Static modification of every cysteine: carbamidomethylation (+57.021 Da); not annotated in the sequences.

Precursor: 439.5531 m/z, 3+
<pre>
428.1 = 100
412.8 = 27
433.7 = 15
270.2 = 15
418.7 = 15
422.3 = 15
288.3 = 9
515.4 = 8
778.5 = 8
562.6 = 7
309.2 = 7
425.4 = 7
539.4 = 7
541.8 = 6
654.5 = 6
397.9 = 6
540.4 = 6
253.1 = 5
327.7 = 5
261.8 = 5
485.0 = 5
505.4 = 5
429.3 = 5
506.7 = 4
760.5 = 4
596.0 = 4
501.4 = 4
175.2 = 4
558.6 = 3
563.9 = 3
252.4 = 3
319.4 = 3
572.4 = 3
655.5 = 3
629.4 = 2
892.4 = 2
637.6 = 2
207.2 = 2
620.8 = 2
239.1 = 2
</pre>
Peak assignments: 175.2 y1 +R, 288.3 y2 +I, 425.4 y3 +H, 539.4 y4 +N, 654.5 y5 +D, 505.4 b4, 778.5 b7 +GTD, 892.4 b8 +N, 515.4 b9 2+ +H, 270.2 y4 2+ or y2-H2O, 433.7 parent-H2O 3+, 655.5 y5 iso1
Match: RSFNGTDNHIR - 0.99
Formula: C54H85N21O18
Calculated monoisotopic mass: 1315.6381 Da
Error: -0.5 ppm
Intensity explained: 26%
Bond coverage: 6 of 10
From protein: Protein FAM83B (FAM83B, Q5T0W9)
Position in protein: 465-475
Measured neutral mass: 1315.637 Da

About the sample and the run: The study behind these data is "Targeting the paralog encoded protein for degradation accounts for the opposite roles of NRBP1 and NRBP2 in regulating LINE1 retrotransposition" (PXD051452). Sample origin: Homo sapiens. Digested with trypsin. Fragment tolerance: 0.5 m/z.